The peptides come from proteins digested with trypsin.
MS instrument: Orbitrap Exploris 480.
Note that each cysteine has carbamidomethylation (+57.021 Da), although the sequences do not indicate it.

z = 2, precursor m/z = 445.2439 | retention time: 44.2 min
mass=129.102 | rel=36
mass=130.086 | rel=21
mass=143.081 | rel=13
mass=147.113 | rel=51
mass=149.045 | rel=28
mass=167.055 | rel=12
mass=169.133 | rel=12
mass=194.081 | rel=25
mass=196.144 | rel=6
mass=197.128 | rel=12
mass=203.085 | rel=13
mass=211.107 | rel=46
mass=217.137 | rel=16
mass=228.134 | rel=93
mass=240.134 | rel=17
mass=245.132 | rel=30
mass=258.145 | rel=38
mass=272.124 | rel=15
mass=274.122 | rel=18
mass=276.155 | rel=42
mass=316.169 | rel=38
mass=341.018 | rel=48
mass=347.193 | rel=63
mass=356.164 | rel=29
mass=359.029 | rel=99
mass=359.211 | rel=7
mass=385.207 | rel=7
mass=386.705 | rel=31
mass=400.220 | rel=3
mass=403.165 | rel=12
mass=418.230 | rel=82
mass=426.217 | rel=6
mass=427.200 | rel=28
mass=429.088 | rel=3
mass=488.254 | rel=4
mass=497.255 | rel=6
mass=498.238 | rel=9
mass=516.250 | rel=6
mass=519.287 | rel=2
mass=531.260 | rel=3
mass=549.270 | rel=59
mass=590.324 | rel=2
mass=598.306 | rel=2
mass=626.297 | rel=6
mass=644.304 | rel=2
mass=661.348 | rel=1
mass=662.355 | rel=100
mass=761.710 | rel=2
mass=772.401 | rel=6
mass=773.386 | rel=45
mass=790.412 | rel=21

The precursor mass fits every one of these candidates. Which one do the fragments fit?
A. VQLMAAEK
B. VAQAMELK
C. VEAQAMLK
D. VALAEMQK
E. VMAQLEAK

A; VQLMAAEK.

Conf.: 99%
What each peak is:
y1	147.11
y2	276.16
y3	347.19
y4	418.23
y5	549.27
y6	662.36
y7	790.41
b2	228.13
y1-H2O	129.10
y1-NH3	130.09
y2-H2O	258.15
y4-H2O	400.22
y5-H2O	531.26
y7-H2O	772.40
y7-NH3	773.39
y7-H2O²⁺	386.71
b2-NH3	211.11
internal-AA	143.08
internal-MA	203.09
internal-LM-CO	217.14
internal-LM	245.13
internal-AAE	272.12
internal-MAA	274.12
internal-LMA	316.17
internal-MAAE	403.17